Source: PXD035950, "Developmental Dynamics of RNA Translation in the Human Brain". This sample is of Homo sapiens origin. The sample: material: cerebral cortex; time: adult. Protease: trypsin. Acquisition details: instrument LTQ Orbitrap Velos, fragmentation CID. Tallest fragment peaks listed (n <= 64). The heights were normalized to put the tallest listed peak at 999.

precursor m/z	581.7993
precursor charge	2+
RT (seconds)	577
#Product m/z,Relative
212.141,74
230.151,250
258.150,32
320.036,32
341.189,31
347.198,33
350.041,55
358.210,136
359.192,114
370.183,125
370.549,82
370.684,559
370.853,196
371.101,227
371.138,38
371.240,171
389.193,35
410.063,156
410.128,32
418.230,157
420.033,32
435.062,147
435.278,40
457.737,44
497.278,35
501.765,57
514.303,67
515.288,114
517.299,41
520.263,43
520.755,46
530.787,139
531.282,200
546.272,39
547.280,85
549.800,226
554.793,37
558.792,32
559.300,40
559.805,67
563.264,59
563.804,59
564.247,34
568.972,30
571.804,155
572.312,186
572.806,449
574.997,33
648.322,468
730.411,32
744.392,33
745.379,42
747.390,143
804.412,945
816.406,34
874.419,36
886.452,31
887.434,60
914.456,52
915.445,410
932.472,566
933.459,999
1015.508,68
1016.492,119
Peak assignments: 347.198 is y3 +AEK; 418.230 is y4 +A; 547.280 is y5 +E; 648.322 is y6 +T; 747.390 is y7 +V; 804.412 is y8 +G; 932.472 is y9 +Q; 530.787 is y10++ +K; 230.151 is b2 +TK; 358.210 is b3 +Q; 514.303 is b5 +GV; 744.392 is b7 +TE; 1015.508 is b10 +AAE; 914.456 is y9-H2O; 915.445 is y9-NH3; 457.737 is y9-H2O++; 212.141 is b2-H2O; 497.278 is b5-NH3; 572.312 is p-H2O++
Proposed peptides:
#1 TKQGVTEAAEK at M+1 65%
#2 TKQ[Deamidated]GVTEAAEK 25%
The extra dalton could be deamidation or an isotope peak.